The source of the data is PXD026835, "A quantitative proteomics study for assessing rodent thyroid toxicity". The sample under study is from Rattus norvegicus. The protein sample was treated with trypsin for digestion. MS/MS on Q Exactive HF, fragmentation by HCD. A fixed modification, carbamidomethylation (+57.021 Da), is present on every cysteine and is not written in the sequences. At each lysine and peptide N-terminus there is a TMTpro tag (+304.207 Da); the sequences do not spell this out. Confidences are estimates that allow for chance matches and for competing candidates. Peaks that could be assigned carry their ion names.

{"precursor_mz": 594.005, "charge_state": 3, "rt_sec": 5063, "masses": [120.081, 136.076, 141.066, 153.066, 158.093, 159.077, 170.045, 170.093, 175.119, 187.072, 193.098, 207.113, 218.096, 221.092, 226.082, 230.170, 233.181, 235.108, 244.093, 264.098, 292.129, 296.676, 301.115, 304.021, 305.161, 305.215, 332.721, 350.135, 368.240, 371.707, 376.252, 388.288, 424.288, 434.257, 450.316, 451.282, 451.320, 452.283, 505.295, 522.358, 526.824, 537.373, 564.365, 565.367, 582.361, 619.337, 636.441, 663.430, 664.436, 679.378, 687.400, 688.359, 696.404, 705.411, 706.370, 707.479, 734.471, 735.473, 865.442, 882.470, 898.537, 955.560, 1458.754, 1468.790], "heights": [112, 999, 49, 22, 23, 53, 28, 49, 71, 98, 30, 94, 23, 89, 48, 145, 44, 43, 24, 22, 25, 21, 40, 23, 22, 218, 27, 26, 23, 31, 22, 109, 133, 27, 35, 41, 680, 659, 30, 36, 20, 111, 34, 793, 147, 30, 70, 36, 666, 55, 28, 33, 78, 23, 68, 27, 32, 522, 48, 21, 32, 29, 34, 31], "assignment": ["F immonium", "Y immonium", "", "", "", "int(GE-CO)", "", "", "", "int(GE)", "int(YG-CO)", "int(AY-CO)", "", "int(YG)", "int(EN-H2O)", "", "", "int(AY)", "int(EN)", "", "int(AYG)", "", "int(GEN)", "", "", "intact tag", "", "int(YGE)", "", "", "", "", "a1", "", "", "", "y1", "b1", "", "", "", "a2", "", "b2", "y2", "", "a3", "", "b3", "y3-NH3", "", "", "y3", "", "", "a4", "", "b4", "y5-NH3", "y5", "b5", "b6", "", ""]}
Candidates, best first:
* FIVAYGENMK - confident
Modifications: only the fixed ones; Elemental formula: C70[13C]14H132N14[15N]4O21S; Calculated monoisotopic mass: 1778.9886 Da; Intensity explained: 82%; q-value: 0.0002; From protein: Thiol S-methyltransferase TMT1B (Tmt1b, Q562C4); Protein positions: 122-131; Organism: Rattus norvegicus; Neutral mass: 1778.993 Da; Residues the ladder does not order: none